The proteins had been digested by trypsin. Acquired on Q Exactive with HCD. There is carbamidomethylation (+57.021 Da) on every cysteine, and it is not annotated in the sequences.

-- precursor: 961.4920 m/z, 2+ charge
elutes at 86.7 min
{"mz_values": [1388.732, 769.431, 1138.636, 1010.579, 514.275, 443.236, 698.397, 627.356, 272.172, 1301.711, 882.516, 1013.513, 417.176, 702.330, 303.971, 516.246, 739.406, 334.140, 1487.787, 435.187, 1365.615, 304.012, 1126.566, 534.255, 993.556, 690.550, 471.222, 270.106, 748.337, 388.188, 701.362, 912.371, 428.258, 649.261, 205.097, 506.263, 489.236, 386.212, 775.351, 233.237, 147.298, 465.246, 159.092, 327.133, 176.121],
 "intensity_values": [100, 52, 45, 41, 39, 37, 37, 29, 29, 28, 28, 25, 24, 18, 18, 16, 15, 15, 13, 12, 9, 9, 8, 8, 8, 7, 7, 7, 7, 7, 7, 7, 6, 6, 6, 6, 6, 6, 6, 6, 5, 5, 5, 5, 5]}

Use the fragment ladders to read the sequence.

With m/z 961.4920 and charge 2+, the precursor has a neutral mass of 1920.969 Da.

In the y series, reading runs from the C-terminus and begins at water plus a proton (19.018):
y2 272.172: +253.154 = a gap that fits P + R (order open)
y3 386.212: +114.040 = N
y4 443.236: +57.024 = G
y5 514.275: +71.039 = A
y6 627.356: +113.081 = L/I
y7 698.397: +71.041 = A
y8 769.431: +71.034 = A
y9 882.516: +113.085 = L/I
y10 1010.579: +128.063 = Q
y11 1138.636: +128.057 = Q
y12 1301.711: +163.075 = Y
y13 1388.732: +87.021 = S
y14 1487.787: +99.055 = V
The gap from the last y ion to the whole peptide (MH+) is 434.19, which corresponds to a gap, not read here

Series: b; read from: N-terminus; start: a proton (1.007):
b2 205.097: +204.090 = a gap that fits F + G (order open)
b3 334.140: +129.043 = E
b4 435.187: +101.047 = T
b5 534.255: +99.068 = V

These steps get as far as [204.090]ETVSYQQLAALAGN[253.154], leaving the gaps open. L stands for leucine or isoleucine, which have the same mass.

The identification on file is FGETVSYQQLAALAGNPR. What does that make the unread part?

FG accounts for the 204.090 gap (calc. 204.090).
PR accounts for the 253.154 gap (calc. 253.154).
Total: 1920.969 Da calculated, 1920.969 Da from the precursor.

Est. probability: 0.99
Explained peaks:
  1388.732 y13
  769.431 y8
  1138.636 y11
  1010.579 y10
  514.275 y5
  443.236 y4
  698.397 y7
  627.356 y6
  272.172 y2
  1301.711 y12
  882.516 y9
  417.176 b4-18
  516.246 b5-18
  334.140 b3
  1487.787 y14
  435.187 b4
  534.255 b5
  993.556 y10-17
  205.097 b2
  506.263 a5
  386.212 y3